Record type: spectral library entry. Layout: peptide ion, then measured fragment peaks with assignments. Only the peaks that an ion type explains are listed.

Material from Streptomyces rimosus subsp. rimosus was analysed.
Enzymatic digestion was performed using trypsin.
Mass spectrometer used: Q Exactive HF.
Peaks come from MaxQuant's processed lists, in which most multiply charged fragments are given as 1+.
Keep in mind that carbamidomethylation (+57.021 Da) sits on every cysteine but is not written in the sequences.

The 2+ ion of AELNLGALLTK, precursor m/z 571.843
1) picco 84.045 int. 5 "imm. E-H2O"
2) picco 84.082 int. 6 "imm. K-NH3"
3) picco 86.097 int. 100 "imm. L/I"
4) picco 102.056 int. 14 "imm. E"
5) picco 129.102 int. 7 "y1-H2O"
6) picco 130.086 int. 4 "y1-NH3"
7) picco 147.113 int. 8 "y1"
8) picco 173.093 int. 37 "a2"
9) picco 201.088 int. 47 "b2"
10) picco 242.151 int. 11 "int. LGA"
11) picco 248.161 int. 15 "y2"
12) picco 314.172 int. 7 "b3"
13) picco 355.234 int. 5 "int. LGAL"
14) picco 356.194 int. 5 "int. NLGA"
15) picco 361.245 int. 10 "y3"
16) picco 428.216 int. 4 "b4"
17) picco 474.332 int. 6 "y4"
18) picco 545.370 int. 4 "y5"
19) picco 602.389 int. 31 "y6"
20) picco 715.473 int. 16 "y7"
21) picco 812.488 int. 5 "y8-NH3"
22) picco 829.516 int. 19 "y8"
23) picco 942.599 int. 10 "y9"
Match confidence: near certain, 99%

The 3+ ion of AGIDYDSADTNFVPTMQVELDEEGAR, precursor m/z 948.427
1) picco 199.108 int. 8 "int. PT"
2) picco 260.107 int. 4 "int. MQ"
3) picco 303.178 int. 6 "y3"
4) picco 312.140 int. 4 "int. PTM-H2O"
5) picco 330.147 int. 3 "int. PTM"
6) picco 357.176 int. 4 "b4"
7) picco 432.222 int. 4 "y4"
8) picco 458.207 int. 13 "int. PTMQ"
9) picco 520.241 int. 2 "b5"
10) picco 557.273 int. 8 "int. PTMQV"
11) picco 561.264 int. 13 "y5"
12) picco 676.290 int. 13 "y6"
13) picco 686.315 int. 4 "int. PTMQVE"
14) picco 789.374 int. 20 "y7"
15) picco 900.401 int. 2 "y8-H2O"
16) picco 908.369 int. 2 "b9"
17) picco 918.417 int. 36 "y8"
18) picco 1009.408 int. 2 "b10"
19) picco 1017.487 int. 30 "y9"
20) picco 1105.439 int. 6 "b11-H2O"
21) picco 1128.526 int. 11 "y10-NH3"
22) picco 1145.546 int. 18 "y10"
23) picco 1270.521 int. 12 "b12"
24) picco 1276.591 int. 12 "y11"
25) picco 1369.593 int. 6 "b13"
26) picco 1377.633 int. 8 "y12"
27) picco 1456.673 int. 10 "y13-H2O"
28) picco 1474.687 int. 100 "y13"
Match confidence: near certain, 99%

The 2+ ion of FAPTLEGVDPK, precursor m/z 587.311
1) picco 84.045 int. 3 "imm. E-H2O"
2) picco 84.082 int. 13 "imm. K-NH3"
3) picco 86.097 int. 34 "imm. L/I"
4) picco 101.108 int. 3 "imm. K"
5) picco 102.056 int. 4 "imm. E"
6) picco 120.081 int. 47 "imm. F"
7) picco 129.103 int. 22 "y1-H2O"
8) picco 130.087 int. 6 "y1-NH3"
9) picco 141.103 int. 2 "int. AP-CO"
10) picco 147.113 int. 16 "y1"
11) picco 169.098 int. 2 "int. AP"
12) picco 171.113 int. 15 "int. PT-CO"
13) picco 181.098 int. 9 "int. PT-H2O"
14) picco 187.145 int. 11 "int. TL-CO"
15) picco 191.118 int. 29 "a2"
16) picco 197.129 int. 2 "int. TL-H2O"
17) picco 199.108 int. 15 "int. PT"
18) picco 215.139 int. 10 "int. TL"
19) picco 219.113 int. 10 "b2"
20) picco 226.155 int. 12 "y2-H2O"
21) picco 243.134 int. 6 "int. LE"
22) picco 244.166 int. 100 "y2"
23) picco 294.181 int. 9 "int. PTL-H2O"
24) picco 312.195 int. 4 "int. PTL"
25) picco 359.194 int. 3 "y3"
26) picco 401.170 int. 3 "int. EGVD"
27) picco 441.236 int. 12 "y4-NH3"
28) picco 515.285 int. 10 "y5"
29) picco 597.327 int. 5 "int. PTLEGV"
30) picco 644.325 int. 9 "y6"
31) picco 757.410 int. 15 "y7"
32) picco 858.462 int. 16 "y8"
33) picco 955.514 int. 30 "y9"
Match confidence: near certain, 99%

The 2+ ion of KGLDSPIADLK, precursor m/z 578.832
1) picco 84.082 int. 100 "imm. K-NH3"
2) picco 86.097 int. 83 "imm. L/I"
3) picco 101.108 int. 10 "a1"
4) picco 129.103 int. 71 "y1-H2O"
5) picco 130.087 int. 23 "y1-NH3"
6) picco 147.113 int. 52 "y1"
7) picco 169.098 int. 11 "b2-NH3"
8) picco 186.124 int. 36 "b2"
9) picco 260.198 int. 58 "y2"
10) picco 375.225 int. 8 "y3"
11) picco 397.208 int. 12 "b4-NH3"
12) picco 414.236 int. 14 "b4"
13) picco 446.262 int. 11 "y4"
14) picco 484.240 int. 7 "b5-NH3"
15) picco 501.268 int. 16 "b5"
16) picco 656.405 int. 12 "y6"
17) picco 711.403 int. 8 "b7"
18) picco 743.433 int. 13 "y7"
19) picco 897.471 int. 45 "b9"
20) picco 1010.561 int. 8 "b10"
21) picco 1028.567 int. 30 "y10"
Match confidence: near certain, 99%